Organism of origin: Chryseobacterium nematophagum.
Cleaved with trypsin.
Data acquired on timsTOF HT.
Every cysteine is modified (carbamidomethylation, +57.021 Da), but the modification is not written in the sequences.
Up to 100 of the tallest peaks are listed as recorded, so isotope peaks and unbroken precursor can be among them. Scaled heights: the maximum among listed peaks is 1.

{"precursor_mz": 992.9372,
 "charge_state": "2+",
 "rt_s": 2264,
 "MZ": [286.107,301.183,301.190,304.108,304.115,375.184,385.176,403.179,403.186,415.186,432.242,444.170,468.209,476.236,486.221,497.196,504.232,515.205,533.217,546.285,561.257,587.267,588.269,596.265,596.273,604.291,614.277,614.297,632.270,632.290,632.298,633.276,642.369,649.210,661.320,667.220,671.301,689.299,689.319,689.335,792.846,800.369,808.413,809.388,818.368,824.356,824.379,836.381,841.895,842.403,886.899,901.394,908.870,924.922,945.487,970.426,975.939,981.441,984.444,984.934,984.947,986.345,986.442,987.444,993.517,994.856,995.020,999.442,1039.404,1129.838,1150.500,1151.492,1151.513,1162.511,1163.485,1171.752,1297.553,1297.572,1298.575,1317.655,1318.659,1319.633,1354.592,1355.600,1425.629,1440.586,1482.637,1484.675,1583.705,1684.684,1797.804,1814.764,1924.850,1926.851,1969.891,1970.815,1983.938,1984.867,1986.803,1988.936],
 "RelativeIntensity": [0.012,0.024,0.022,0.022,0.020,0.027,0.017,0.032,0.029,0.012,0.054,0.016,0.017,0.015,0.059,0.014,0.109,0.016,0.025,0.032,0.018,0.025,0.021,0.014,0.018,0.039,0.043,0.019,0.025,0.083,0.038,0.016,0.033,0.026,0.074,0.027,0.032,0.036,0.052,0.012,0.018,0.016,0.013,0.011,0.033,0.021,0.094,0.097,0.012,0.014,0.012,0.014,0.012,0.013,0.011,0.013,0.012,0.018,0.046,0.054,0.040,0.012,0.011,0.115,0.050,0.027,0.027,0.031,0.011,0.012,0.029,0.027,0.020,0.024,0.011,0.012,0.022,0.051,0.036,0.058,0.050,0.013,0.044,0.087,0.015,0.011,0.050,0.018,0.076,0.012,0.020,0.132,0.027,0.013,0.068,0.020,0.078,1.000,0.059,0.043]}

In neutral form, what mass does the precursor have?
Evaluating 2 × (m/z − 1.00728) gives 1983.860 Da.

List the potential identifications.
TSNISGAGFYYYDNPTSK - probable, 90%

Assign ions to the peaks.
y(8) = 987.444, y(7) = 824.379, y(6) = 661.320, b(5)-NH3 = 486.221, y(4) = 432.242, y(10) = 1297.572, y(13) = 1482.637, precursor-NH3^2 = 984.444, y(11) = 1354.592, b(7)-NH3 = 614.277, precursor-NH3^2 isotope = 984.947, y(10) isotope = 1298.575, b(9)-NH3 = 818.368, y(5) = 546.285, b(8)-NH3 = 671.301, y(9) = 1150.500, y(9) isotope = 1151.513, b(10)-NH3 = 981.441, y(12) = 1425.629, y(15)^2 isotope = 842.403, y(8)-NH3 = 970.426, b(3)-NH3 = 286.107, y(15)^2 = 841.895